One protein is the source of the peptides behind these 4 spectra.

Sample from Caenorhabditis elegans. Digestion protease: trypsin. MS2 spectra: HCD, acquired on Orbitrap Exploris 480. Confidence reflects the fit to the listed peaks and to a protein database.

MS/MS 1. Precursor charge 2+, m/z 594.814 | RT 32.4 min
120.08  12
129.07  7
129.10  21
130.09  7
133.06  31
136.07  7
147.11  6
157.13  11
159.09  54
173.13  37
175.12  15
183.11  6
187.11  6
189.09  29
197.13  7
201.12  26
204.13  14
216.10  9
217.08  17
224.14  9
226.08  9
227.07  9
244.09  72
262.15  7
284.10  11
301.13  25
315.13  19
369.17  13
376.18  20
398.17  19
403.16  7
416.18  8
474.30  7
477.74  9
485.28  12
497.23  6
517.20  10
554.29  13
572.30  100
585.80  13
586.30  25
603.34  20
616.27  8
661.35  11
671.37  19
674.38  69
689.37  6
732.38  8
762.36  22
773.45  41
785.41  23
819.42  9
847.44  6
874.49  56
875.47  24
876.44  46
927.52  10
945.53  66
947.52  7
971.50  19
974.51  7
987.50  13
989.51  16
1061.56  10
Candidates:
* DQATVAEVISR	99%
Assigned peaks: y(1) (175.12), y(2) (262.15), y(4) (474.30), y(5) (603.34), y(6) (674.38), y(7) (773.45), y(8) (874.49), y(9) (945.53), b(2) (244.09), b(3) (315.13), b(4) (416.18), y(9)-H2O (927.52), b(2)-H2O (226.08), b(2)-NH3 (227.07), b(4)-H2O (398.17), b(5)-H2O (497.23), a(2) (216.10), precursor-NH3++ (586.30)

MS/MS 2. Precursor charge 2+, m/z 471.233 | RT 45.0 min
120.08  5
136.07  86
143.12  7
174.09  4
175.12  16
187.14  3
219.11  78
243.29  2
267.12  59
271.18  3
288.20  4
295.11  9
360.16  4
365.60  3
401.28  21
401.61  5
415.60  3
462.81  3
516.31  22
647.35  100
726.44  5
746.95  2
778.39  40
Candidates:
* YMMDLLR	99%
Assigned peaks: y(1) (175.12), y(2) (288.20), y(3) (401.28), y(4) (516.31), y(5) (647.35), y(6) (778.39), b(2) (295.11), y(2)-NH3 (271.18), a(2) (267.12), internal MDL (360.16), imm. Y (136.07)

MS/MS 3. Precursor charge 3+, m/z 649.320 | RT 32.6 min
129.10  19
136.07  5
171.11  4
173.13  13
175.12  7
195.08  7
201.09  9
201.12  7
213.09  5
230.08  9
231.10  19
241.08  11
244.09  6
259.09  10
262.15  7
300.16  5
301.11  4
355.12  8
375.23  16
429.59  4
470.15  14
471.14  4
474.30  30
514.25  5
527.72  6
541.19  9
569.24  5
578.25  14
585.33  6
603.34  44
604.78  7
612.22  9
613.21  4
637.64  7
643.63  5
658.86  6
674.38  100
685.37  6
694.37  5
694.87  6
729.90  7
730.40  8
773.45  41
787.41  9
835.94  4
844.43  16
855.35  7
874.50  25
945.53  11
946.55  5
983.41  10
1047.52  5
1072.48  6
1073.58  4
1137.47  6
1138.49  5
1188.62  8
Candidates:
* EENDAAKDQATVAEVISR	99%
Assigned peaks: y(1) (175.12), y(2) (262.15), y(3) (375.23), y(4) (474.30), y(5) (603.34), y(6) (674.38), y(7) (773.45), y(8) (874.50), y(9) (945.53), y(10) (1073.58), y(11) (1188.62), y(12)++ (658.86), y(13)++ (694.37), y(14)++ (729.90), y(15)++ (787.41), y(16)++ (844.43), b(2) (259.09), y(5)-H2O (585.33), y(13)-H2O++ (685.37), b(2)-H2O (241.08), b(3)-H2O (355.12), b(4)-H2O (470.15), b(4)-NH3 (471.14), b(5)-H2O (541.19), b(6)-H2O (612.22), b(6)-NH3 (613.21), b(8)-H2O (855.35), b(9)-H2O (983.41), b(10)-H2O++ (527.72), b(11)-H2O++ (578.25), a(2) (231.10), precursor-NH3+++ (643.63), internal VA (171.11), internal TV-CO (173.13), internal AE (201.09), internal TV (201.12), internal ND (230.08), internal EN (244.09), internal VAE (300.16), internal NDA (301.11), y(13)++ iso1 (694.87)

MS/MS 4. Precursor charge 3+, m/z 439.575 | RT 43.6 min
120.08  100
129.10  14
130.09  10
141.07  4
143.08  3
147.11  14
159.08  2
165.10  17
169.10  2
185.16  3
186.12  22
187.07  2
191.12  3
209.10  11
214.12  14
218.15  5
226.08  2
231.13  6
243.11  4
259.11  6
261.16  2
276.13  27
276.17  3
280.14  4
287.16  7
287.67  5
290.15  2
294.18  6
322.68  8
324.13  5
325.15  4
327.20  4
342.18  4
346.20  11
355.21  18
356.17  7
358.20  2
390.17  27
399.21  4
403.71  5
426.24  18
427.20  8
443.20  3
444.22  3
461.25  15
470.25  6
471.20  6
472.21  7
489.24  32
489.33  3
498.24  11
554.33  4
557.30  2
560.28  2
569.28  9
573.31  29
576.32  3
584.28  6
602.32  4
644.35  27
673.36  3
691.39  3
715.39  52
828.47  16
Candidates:
* FQNVIAAFAHAK	99%
Assigned peaks: y(1) (147.11), y(2) (218.15), y(3) (355.21), y(4) (426.24), y(5) (573.31), y(5)++ (287.16), y(6) (644.35), y(6)++ (322.68), y(7) (715.39), y(7)++ (358.20), y(8) (828.47), b(2) (276.13), b(3) (390.17), b(4) (489.24), b(5) (602.32), b(6) (673.36), y(1)-H2O (129.10), y(1)-NH3 (130.09), b(2)-NH3 (259.11), a(4) (461.25), internal AA (143.08), internal NV-CO (186.12), internal AH (209.10), internal NV (214.12), internal QN (243.11), internal AHA (280.14), internal AAF (290.15), internal NVI (327.20), internal QNV (342.18), internal FAH (356.17), imm. F (120.08)

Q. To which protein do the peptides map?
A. CAP-G condensin subunit (capg-2, Q20818).

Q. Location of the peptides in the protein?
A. FQNVIAAFAHAK (154-165), YMMDLLR (226-232), EENDAAKDQATVAEVISR (747-764), DQATVAEVISR (754-764).

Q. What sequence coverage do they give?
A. Residue count: 37 covered of 1010 total (4%).